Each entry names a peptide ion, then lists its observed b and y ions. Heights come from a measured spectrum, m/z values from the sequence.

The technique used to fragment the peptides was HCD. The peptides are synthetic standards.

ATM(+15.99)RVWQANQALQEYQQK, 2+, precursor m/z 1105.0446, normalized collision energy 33
147.113 / 22 (y1); 173.092 / 3 (b2); 275.171 / 57 (y2); 403.230 / 35 (y3); 476.229 / 18 (b4);
537.761 / 6 (b9²⁺); 566.293 / 100 (y4); 575.297 / 21 (b5); 601.790 / 37 (b10²⁺); 637.309 / 50 (b11²⁺);
693.851 / 12 (b12²⁺); 695.336 / 74 (y5); 757.880 / 12 (b13²⁺); 761.376 / 31 (b6); 822.402 / 24 (b14²⁺);
823.394 / 47 (y6); 889.435 / 35 (b7); 936.479 / 37 (y7); 945.484 / 12 (y15²⁺); 960.472 / 28 (b8);
967.963 / 4 (b16²⁺); 1007.516 / 29 (y8); 1031.992 / 4 (b17²⁺); 1074.515 / 24 (b9); 1135.574 / 10 (y9);
1202.573 / 26 (b10); 1249.617 / 19 (y10); 1273.611 / 34 (b11); 1320.654 / 18 (y11); 1386.695 / 41 (b12);
1448.713 / 9 (y12); 1514.753 / 25 (b13); 1634.792 / 9 (y13); 1643.796 / 25 (b14); 1806.859 / 13 (b15);
1934.918 / 10 (b16)

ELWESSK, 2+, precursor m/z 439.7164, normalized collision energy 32
147.113 / 39 (y1); 234.145 / 34 (y2); 243.134 / 4 (b2); 318.653 / 8 (y5²⁺); 321.177 / 100 (y3);
450.219 / 78 (y4); 636.299 / 90 (y5); 749.383 / 4 (y6)

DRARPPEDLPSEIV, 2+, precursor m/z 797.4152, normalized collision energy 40
118.086 / 3 (y1); 231.170 / 5 (y2); 272.135 / 6 (b2); 343.172 / 2 (b3); 411.714 / 33 (b7²⁺);
469.228 / 100 (b8²⁺); 499.274 / 8 (b4); 525.770 / 6 (b9²⁺); 544.298 / 4 (y5); 574.296 / 3 (b10²⁺);
617.812 / 6 (b11²⁺); 657.382 / 2 (y6); 682.334 / 17 (b12²⁺); 738.876 / 1 (b13²⁺); 739.902 / 6 (y13²⁺);
822.422 / 4 (b7); 937.449 / 5 (b8); 1095.557 / 2 (y10)

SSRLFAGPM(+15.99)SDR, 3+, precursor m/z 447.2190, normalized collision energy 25
175.119 / 6 (y1); 290.146 / 2 (y2); 296.166 / 3 (b5²⁺); 311.137 / 100 (y5²⁺); 331.172 / 3 (b3);
331.685 / 4 (b6²⁺); 339.647 / 47 (y6²⁺); 360.195 / 4 (b7²⁺); 375.166 / 7 (y7²⁺); 377.178 / 26 (y3);
408.722 / 5 (b8²⁺); 444.257 / 5 (b4); 482.239 / 1 (b9²⁺); 524.213 / 21 (y4); 583.293 / 3 (y10²⁺);
591.325 / 18 (b5); 621.266 / 26 (y5); 626.809 / 3 (y11²⁺); 662.362 / 33 (b6); 678.288 / 18 (y6);
719.383 / 62 (b7); 749.325 / 6 (y7)